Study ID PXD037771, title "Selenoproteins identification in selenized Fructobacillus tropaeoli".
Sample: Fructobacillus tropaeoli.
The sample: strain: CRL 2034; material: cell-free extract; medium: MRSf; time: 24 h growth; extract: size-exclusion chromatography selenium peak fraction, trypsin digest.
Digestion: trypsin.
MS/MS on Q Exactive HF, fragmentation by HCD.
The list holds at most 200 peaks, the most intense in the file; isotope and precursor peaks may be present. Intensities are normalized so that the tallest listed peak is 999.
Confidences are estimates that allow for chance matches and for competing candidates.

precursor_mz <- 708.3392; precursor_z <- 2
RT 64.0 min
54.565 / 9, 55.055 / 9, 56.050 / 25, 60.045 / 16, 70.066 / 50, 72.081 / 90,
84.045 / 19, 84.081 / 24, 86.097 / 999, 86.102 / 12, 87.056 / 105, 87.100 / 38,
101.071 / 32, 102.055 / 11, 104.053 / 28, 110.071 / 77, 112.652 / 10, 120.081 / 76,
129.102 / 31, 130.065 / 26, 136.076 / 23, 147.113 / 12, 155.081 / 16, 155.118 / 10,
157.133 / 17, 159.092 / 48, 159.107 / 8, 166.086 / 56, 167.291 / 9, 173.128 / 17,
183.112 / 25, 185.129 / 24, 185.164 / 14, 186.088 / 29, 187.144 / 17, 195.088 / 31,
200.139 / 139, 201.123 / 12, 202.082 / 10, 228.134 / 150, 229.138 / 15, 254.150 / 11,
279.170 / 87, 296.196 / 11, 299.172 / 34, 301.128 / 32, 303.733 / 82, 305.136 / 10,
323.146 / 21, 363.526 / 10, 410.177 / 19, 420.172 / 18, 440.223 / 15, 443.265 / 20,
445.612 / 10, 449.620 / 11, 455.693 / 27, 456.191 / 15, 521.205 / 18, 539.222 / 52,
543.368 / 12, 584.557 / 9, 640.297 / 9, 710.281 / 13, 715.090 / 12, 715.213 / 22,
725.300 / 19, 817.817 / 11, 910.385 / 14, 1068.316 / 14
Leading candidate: HGQSEWNALNLF - 99%
Chemical formula: C64H90N18O19
Matched intensity: 75%
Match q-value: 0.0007
Protein: 2,3-bisphosphoglycerate-dependent phosphoglycerate mutase (gpmA, A0A3F3HHC1)
Location: 9-20
Observed mass: 1414.664 Da
Peptide ends: one end was not made by the enzyme
Annotated peaks: 60.045 = Imm-S, 84.045 = Imm-E-H2O, 86.097 = Imm-L/I, 87.056 = Imm-N, 87.100 = Imm-L/I isotope, 101.071 = Imm-Q, 102.055 = Imm-E, 110.071 = Imm-H, 120.081 = Imm-F, 157.133 = internal AL-CO, 159.092 = Imm-W, 166.086 = y(1), 185.129 = internal AL, 186.088 = internal GQ, 195.088 = b(2), 200.139 = internal LN-CO, 228.134 = internal LN, 229.138 = internal LN isotope, 279.170 = y(2), 299.172 = internal NAL, 301.128 = internal WN, 305.136 = b(3)-H2O, 323.146 = b(3), 410.177 = b(4), 420.172 = b(7)++, 455.693 = b(8)++, 456.191 = b(8)++ isotope, 521.205 = b(5)-H2O, 539.222 = b(5), 725.300 = b(6), 910.385 = b(8)